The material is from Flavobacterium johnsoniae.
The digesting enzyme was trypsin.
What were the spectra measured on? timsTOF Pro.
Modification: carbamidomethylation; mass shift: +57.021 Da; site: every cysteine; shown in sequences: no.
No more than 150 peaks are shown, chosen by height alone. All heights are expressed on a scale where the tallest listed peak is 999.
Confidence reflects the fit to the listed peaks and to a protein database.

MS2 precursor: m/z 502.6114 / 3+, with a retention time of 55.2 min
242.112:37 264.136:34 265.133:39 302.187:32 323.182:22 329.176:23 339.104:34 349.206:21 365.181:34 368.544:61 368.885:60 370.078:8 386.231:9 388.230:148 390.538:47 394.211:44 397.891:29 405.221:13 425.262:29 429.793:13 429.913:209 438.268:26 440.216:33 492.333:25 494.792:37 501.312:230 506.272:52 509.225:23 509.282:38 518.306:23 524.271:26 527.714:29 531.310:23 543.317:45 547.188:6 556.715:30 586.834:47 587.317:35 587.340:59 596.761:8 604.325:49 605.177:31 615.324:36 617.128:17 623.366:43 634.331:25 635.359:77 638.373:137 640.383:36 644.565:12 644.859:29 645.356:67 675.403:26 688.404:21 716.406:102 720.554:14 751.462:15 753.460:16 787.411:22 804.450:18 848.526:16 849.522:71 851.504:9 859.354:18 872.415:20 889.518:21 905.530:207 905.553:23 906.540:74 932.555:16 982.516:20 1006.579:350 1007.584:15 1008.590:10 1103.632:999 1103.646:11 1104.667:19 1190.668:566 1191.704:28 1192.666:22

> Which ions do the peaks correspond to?
388.230 y4+; 405.221 int GPLH; 429.913 y13+++; 440.216 int PSPTG; 494.792 y10-H2O++; 518.306 int PLHIG; 543.317 y11-H2O++; 586.834 y12-H2O++; 587.317 y12-NH3++; 587.340 y12-H2O++ isotope; 635.359 y13-H2O++; 638.373 y6+; 751.462 y7+; 905.530 y9+; 906.540 y9+ isotope; 1006.579 y10+; 1007.584 y10+ isotope; 1008.590 y10+ 2nd isotope; 1103.632 y11+; 1190.668 y12+

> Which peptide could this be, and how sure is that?
  FAPSPTGPLHIGGVR (confidence 99%)